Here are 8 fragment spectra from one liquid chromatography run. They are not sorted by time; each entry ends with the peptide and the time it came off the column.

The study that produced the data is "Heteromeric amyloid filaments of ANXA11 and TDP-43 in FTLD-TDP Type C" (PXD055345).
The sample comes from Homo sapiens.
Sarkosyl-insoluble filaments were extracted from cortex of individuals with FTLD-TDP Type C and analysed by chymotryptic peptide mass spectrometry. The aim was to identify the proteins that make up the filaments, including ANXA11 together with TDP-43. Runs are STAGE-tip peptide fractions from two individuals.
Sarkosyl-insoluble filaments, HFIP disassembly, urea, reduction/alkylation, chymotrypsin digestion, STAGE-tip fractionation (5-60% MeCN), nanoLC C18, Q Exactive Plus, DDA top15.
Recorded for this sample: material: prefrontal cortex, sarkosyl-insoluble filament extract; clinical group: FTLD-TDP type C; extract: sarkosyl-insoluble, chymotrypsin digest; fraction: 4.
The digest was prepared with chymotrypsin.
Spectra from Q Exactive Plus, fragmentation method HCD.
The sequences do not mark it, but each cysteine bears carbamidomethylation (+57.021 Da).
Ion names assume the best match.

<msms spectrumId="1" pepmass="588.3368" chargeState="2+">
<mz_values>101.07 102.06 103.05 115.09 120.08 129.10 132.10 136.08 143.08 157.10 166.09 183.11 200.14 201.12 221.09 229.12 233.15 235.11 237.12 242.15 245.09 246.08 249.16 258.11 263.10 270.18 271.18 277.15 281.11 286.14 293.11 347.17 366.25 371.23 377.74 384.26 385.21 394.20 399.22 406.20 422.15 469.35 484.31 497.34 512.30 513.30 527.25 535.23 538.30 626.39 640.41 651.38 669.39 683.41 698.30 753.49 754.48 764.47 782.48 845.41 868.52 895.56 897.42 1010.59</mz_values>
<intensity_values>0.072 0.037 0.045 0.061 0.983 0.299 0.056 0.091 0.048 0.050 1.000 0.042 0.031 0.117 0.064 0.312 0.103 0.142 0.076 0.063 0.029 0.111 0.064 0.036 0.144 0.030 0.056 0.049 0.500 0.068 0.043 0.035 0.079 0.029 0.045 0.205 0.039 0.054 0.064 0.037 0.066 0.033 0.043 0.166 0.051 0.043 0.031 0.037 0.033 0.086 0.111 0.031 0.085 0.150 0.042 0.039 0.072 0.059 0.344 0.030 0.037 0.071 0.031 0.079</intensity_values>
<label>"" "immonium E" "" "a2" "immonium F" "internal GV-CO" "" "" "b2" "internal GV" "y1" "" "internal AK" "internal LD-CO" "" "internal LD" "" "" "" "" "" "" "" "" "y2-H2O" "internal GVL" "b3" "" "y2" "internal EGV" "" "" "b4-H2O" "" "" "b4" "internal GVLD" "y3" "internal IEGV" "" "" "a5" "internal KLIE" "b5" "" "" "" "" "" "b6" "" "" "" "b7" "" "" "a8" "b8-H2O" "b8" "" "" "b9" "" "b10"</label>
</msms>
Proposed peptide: AAKLIEGVLDF - 99%
tR = 96.7 min

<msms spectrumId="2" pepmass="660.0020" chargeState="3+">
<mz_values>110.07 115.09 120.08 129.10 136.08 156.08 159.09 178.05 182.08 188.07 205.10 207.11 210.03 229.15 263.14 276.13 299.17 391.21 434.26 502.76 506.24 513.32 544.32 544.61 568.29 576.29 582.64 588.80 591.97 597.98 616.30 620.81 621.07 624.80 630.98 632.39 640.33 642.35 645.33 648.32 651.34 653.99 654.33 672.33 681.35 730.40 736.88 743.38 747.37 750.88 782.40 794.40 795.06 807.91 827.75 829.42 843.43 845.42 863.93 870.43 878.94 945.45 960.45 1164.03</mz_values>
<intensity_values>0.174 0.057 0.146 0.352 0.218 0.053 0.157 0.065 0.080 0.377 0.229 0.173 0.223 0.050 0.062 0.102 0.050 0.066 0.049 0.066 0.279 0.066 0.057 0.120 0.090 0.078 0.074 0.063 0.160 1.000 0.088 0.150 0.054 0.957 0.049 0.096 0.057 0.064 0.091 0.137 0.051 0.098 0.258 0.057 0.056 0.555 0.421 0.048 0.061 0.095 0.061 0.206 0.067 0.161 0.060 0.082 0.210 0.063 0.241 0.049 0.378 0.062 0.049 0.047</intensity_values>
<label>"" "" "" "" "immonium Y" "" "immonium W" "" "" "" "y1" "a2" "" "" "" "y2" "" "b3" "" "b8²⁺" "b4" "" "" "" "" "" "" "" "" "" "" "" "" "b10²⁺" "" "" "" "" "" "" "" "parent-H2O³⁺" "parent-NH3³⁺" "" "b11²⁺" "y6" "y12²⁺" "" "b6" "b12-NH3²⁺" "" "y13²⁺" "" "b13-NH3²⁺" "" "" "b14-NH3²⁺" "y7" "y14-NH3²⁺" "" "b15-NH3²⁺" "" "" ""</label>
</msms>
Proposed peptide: AYRDLQTREDIRNAAW - 99%
tR = 57.6 min

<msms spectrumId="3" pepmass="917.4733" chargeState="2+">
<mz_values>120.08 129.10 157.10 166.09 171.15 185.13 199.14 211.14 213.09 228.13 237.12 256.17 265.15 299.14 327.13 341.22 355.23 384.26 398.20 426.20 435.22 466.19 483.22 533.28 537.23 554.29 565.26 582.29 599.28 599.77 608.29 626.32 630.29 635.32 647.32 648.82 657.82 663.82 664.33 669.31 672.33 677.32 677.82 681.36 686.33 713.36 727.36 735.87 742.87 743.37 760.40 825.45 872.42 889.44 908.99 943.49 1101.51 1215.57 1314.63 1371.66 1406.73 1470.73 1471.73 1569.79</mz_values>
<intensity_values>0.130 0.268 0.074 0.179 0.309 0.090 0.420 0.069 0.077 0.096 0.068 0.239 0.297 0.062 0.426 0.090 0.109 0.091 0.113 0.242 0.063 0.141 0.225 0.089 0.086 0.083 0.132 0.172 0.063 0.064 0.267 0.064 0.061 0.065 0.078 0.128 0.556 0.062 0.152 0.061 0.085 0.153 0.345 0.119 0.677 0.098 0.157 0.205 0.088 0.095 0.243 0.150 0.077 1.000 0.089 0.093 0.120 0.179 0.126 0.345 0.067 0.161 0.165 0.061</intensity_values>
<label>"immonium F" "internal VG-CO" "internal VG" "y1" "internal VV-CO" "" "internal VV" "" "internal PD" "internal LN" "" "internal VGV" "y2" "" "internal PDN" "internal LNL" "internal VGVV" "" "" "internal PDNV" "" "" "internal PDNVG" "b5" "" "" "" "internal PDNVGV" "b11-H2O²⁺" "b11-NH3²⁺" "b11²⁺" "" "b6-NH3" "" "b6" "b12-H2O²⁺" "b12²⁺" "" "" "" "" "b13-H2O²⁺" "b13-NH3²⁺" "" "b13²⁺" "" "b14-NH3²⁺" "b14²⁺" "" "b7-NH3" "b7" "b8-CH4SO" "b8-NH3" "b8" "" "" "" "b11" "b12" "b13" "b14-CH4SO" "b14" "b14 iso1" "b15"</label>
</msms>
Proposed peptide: KGM[+15.9949]SLNLEPDNVGVVVF - 99%
tR = 95.9 min

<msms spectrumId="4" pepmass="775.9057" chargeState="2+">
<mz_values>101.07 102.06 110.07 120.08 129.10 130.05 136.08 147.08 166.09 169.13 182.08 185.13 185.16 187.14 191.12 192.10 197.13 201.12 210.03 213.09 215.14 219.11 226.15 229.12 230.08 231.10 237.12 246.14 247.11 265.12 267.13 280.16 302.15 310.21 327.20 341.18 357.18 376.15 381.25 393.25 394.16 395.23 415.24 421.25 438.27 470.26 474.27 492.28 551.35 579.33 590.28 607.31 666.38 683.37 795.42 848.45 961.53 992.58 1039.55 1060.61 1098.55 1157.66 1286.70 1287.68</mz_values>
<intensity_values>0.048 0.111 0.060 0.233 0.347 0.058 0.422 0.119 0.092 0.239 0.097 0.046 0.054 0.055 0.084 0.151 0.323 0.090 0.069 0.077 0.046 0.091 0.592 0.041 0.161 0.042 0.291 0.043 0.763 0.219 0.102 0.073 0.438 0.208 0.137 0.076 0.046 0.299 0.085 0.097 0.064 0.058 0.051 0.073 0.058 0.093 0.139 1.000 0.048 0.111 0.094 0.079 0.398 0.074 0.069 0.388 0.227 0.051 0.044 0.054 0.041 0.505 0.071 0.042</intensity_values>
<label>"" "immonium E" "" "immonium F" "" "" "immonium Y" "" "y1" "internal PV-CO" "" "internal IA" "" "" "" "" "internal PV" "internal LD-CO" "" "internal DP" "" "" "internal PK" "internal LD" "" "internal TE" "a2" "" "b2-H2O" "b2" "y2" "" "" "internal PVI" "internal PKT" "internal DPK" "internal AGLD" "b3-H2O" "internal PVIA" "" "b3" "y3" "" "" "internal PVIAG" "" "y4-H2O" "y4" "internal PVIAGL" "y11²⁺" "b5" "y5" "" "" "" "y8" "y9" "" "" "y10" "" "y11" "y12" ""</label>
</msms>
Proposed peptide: YTEPVIAGLDPKTF - 99%
tR = 93.3 min

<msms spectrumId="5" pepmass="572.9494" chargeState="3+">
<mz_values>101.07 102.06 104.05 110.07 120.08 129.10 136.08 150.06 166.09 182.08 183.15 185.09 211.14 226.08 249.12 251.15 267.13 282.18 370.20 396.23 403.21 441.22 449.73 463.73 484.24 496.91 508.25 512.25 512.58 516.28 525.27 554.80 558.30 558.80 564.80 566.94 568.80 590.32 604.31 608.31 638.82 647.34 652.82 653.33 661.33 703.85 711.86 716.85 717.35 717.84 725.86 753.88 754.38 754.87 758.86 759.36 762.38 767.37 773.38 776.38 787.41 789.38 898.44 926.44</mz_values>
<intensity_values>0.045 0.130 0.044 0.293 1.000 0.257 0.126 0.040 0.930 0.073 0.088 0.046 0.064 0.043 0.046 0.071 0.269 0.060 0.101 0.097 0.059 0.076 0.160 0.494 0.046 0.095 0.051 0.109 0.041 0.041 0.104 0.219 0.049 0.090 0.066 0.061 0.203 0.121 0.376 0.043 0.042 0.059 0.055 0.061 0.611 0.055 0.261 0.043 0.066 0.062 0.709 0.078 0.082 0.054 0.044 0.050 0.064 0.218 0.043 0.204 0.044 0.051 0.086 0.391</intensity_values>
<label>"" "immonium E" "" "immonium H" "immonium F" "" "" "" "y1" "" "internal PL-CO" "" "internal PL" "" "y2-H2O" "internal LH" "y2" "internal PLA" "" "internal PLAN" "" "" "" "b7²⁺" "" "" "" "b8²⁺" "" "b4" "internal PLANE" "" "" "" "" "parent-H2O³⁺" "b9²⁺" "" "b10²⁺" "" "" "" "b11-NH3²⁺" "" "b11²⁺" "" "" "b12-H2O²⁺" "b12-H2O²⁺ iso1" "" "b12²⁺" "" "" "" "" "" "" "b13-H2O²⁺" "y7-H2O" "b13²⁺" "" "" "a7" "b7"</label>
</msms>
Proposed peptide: RCAKCLHPLANETF - 99%
tR = 43.7 min

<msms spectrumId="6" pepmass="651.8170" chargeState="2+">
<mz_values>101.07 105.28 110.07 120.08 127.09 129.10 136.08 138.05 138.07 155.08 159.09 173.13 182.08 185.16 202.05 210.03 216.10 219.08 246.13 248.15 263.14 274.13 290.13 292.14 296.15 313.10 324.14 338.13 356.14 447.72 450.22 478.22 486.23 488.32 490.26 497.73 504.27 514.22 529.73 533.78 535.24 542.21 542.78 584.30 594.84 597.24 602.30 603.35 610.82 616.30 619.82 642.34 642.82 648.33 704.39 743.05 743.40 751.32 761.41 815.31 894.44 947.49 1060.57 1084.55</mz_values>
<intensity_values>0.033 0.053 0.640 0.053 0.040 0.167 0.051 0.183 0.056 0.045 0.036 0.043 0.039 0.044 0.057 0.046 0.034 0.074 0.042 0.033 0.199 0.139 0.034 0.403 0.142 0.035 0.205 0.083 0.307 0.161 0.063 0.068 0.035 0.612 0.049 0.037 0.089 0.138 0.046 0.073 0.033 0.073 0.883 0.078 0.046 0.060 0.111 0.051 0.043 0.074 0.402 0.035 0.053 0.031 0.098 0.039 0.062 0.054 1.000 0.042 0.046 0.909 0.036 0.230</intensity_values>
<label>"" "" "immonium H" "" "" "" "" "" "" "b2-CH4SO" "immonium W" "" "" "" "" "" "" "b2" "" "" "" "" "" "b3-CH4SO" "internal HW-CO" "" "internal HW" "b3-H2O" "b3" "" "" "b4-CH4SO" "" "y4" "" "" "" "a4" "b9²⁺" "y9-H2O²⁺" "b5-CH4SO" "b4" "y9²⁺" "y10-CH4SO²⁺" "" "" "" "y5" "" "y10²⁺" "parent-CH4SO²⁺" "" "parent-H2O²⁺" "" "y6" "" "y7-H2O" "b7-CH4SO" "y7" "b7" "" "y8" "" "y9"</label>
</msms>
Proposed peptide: AM[+15.9949]HWGTDSRLL - 99%
tR = 59.6 min

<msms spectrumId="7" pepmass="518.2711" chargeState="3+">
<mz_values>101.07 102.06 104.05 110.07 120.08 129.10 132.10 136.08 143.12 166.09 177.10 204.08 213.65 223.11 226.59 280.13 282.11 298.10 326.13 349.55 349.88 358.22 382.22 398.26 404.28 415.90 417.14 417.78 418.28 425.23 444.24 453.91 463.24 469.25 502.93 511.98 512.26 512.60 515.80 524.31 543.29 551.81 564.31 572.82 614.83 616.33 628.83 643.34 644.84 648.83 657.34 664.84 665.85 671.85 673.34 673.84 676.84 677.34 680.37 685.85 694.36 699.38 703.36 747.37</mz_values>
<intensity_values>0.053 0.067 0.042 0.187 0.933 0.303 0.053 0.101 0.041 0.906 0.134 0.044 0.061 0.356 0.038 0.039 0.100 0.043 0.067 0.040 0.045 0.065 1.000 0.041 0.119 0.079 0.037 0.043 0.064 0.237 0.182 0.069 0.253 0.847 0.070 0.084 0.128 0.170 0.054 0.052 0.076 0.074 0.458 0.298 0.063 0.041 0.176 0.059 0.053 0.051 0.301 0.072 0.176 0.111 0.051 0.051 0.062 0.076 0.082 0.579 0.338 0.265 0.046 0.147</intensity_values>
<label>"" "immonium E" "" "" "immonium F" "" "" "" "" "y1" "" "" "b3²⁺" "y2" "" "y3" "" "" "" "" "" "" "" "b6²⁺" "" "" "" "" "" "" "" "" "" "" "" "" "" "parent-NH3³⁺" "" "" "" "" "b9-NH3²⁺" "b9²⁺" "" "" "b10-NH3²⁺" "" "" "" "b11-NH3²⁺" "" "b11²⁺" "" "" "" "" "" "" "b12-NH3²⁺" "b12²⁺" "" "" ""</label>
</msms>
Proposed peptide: RIRNVRFSDEGGF - 99%
tR = 47.9 min

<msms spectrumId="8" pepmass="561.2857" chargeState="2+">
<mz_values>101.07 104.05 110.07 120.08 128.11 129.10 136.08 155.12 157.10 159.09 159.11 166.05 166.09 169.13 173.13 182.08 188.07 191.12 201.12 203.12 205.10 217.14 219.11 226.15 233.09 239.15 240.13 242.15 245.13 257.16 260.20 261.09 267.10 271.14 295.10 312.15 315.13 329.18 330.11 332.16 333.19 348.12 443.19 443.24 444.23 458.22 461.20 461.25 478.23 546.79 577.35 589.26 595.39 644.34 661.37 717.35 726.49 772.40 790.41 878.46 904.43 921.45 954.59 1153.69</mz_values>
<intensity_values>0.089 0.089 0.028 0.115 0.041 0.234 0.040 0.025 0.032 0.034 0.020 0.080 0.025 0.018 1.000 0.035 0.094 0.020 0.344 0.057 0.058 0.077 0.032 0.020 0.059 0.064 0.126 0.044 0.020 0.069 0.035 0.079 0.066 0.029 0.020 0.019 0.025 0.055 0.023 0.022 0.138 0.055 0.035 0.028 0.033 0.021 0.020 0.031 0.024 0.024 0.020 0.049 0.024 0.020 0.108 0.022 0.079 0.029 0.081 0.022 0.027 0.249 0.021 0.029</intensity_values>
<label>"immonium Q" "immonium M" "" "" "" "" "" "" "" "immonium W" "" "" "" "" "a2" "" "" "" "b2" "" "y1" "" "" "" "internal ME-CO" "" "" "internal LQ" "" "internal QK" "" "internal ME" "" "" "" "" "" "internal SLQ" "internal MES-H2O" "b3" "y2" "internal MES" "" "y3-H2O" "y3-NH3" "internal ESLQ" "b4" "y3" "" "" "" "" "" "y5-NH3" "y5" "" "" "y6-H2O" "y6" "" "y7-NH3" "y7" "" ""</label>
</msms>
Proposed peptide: TVMESLQKW - 99%
tR = 78.6 min